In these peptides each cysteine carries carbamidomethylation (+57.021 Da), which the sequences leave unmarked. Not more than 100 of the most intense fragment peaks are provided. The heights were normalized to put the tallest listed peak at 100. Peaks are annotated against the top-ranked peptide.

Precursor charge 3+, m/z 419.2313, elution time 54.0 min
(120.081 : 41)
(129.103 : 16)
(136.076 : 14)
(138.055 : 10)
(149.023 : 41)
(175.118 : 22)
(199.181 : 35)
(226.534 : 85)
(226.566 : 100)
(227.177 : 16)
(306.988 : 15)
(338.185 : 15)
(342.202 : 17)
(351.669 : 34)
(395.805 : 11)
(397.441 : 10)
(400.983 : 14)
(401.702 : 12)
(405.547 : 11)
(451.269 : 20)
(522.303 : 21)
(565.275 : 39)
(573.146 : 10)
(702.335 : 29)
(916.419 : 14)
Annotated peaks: immonium F (120.081), y1 (175.118), a2 (199.181), b2 (227.177), int LLD (342.202), y6^2+ (351.669), y5 (565.275), y6 (702.335), y8 (916.419)
Candidates: {"ILLDVHGEFGR": 0.99}
Mass error: -0.0 ppm | Matched intensity: 38% | Measured neutral mass: 1254.672 Da | Order not shown by the fragments: D4-V5, G7-G10

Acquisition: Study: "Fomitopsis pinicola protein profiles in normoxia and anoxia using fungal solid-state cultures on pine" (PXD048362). organism=Fomitopsis pinicola. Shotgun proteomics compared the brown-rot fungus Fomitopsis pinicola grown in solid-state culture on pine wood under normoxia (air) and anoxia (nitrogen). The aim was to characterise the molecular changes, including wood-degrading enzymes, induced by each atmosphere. Peptides were produced with trypsin as the protease. Instrument = Orbitrap Exploris 480.